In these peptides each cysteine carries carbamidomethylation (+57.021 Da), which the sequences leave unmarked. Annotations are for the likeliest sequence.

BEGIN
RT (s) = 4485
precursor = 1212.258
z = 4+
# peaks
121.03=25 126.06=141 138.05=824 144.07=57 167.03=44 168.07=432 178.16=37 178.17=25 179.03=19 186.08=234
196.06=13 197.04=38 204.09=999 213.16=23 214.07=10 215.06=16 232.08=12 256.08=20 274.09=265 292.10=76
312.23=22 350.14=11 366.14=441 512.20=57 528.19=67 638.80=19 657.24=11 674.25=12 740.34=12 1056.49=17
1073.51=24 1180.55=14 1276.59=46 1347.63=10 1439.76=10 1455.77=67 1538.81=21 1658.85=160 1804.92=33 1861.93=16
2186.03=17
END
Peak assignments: 1073.51 -> y10; 213.16 -> b2; 312.23 -> b3; 1056.49 -> y10-NH3; 138.05 -> HexNAc fragment; 144.07 -> HexNAc fragment; 168.07 -> HexNAc-2H2O; 186.08 -> HexNAc-H2O; 204.09 -> HexNAc; 274.09 -> NeuAc-H2O; 292.10 -> NeuAc; 366.14 -> HexHexNAc; 512.20 -> HexHexNAcFuc; 528.19 -> Hex2HexNAc; 657.24 -> HexHexNAcNeuAc; 1455.77 -> Y0; 1658.85 -> Y1; 1804.92 -> Y1+Fuc; 1861.93 -> Y2; 2186.03 -> Y4
Proposed sequence: VLVAPPSEEANTTK plus an N-glycan near 3389 Da; its composition is open, taking the precursor as the M+1 isotope peak (probable)

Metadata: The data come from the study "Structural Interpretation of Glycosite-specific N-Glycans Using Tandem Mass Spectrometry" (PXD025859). Recorded for this sample: organism: Mus musculus; material: brain; treatment: untreated; extract: C18 desalting, MAX then HILIC glycopeptide enrichment. Protease used: trypsin. How were the spectra acquired? On Orbitrap Fusion Lumos, using HCD.